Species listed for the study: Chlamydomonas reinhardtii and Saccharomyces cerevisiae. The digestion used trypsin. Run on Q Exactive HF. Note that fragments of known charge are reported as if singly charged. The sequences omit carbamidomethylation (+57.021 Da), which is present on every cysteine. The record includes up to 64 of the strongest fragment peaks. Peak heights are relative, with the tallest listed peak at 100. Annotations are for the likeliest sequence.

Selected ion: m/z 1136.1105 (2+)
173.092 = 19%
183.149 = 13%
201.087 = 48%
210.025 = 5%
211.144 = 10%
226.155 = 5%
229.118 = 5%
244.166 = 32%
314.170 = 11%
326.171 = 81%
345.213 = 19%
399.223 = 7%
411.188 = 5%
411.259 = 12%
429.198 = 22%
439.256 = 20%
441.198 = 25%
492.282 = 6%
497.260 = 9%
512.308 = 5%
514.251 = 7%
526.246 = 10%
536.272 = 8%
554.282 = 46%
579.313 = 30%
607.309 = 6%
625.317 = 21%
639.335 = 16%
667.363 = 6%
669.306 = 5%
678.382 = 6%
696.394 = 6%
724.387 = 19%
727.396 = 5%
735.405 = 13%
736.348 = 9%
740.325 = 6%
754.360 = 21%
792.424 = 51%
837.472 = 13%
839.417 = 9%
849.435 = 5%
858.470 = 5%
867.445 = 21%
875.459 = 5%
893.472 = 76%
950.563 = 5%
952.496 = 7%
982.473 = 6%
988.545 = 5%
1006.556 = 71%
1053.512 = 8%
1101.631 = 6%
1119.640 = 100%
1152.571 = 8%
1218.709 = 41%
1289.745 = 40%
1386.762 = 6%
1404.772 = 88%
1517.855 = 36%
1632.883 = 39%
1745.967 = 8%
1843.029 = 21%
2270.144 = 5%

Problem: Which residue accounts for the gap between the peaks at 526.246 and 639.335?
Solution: The step is 113.089; leucine or isoleucine (L/I) has residue mass 113.084 and matches it.

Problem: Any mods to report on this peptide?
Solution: Nope.

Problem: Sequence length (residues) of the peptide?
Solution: Length: 22 residues.

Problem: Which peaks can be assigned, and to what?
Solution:
m/z 244.166: y2
m/z 345.213: y3
m/z 492.282: y4
m/z 579.313: y5
m/z 678.382: y6
m/z 735.405: y7
m/z 792.424: y8
m/z 893.472: y9
m/z 1006.556: y10
m/z 1119.640: y11
m/z 1218.709: y12
m/z 1289.745: y13
m/z 1404.772: y14
m/z 1517.855: y15
m/z 1632.883: y16
m/z 1745.967: y17
m/z 1843.029: y18
m/z 201.087: b2
m/z 314.170: b3
m/z 429.198: b4
m/z 526.246: b5
m/z 639.335: b6
m/z 754.360: b7
m/z 867.445: b8
m/z 982.473: b9
m/z 1053.512: b10
m/z 1152.571: b11
m/z 226.155: y2-H2O
m/z 875.459: y9-H2O
m/z 988.545: y10-H2O
m/z 1101.631: y11-H2O
m/z 1386.762: y14-H2O
m/z 411.188: b4-H2O
m/z 736.348: b7-H2O
m/z 849.435: b8-H2O
m/z 173.092: a2
m/z 183.149: internal PL-CO
m/z 211.144: internal PL
m/z 229.118: internal LD
m/z 326.171: internal LDP
m/z 399.223: internal IDAV
m/z 439.256: internal LDPL
m/z 441.198: internal DPLD
m/z 554.282: internal PLDID
m/z 625.317: internal PLDIDA

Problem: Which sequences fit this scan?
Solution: AELDPLDIDAVLLTGGVSFTPK (prob. 99%)

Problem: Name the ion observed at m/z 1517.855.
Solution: The ion at m/z 1517.855 is y15, corresponding to the last 15 residues (IDAVLLTGGVSFTPK), charge 1+.

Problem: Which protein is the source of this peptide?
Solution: Ribosome-associated complex subunit SSZ1 (SSZ1, P38788, Saccharomyces cerevisiae), residues 323 to 344.